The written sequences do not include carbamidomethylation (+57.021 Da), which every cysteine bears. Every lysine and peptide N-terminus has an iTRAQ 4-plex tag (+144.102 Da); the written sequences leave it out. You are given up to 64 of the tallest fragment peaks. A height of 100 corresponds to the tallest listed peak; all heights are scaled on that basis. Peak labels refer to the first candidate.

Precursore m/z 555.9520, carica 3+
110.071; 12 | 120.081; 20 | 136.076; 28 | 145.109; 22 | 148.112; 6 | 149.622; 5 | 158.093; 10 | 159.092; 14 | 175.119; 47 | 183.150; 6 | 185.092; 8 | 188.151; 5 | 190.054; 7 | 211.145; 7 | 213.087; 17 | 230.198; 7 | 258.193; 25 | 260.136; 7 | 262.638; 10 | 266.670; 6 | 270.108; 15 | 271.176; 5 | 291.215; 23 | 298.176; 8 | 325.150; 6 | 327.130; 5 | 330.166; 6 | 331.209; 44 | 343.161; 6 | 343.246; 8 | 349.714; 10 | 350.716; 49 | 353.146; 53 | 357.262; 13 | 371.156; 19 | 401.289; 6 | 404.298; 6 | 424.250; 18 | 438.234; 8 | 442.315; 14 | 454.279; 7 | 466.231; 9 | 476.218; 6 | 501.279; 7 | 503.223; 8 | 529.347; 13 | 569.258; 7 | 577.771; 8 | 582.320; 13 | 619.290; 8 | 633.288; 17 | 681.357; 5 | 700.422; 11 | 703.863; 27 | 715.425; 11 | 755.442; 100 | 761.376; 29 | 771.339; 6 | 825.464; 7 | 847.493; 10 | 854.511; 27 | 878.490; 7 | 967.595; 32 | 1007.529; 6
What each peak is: 175.119 (y1), 401.289 (y3), 529.347 (y4), 715.425 (y5), 878.490 (y6), 1007.529 (y7), 582.320 (y8 2+), 703.863 (y11 2+), 260.136 (b1), 503.223 (b4), 330.166 (b5 2+), 476.218 (b7 2+), 569.258 (b8 2+), 633.288 (b9 2+), 158.093 (y1-NH3), 271.176 (y2-NH3), 771.339 (b6-NH3), 136.076 (imm. Y), 159.092 (imm. W), 145.109 (cleaved tag)
Top candidate: DAGDREYWQLLR
Confidence: 0.99
Modified residues: only the fixed ones; Bonds covered: 8 of 11; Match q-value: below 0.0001; Protein match: Transcobalamin-2 (Tcn2, O88968); Observed mass: 1664.834 Da; Order taken from the database: A2-D4

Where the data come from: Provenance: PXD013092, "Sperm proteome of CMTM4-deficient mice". Sample from Mus musculus. Protein digestion was performed with trypsin. Acquisition was done on Q Exactive.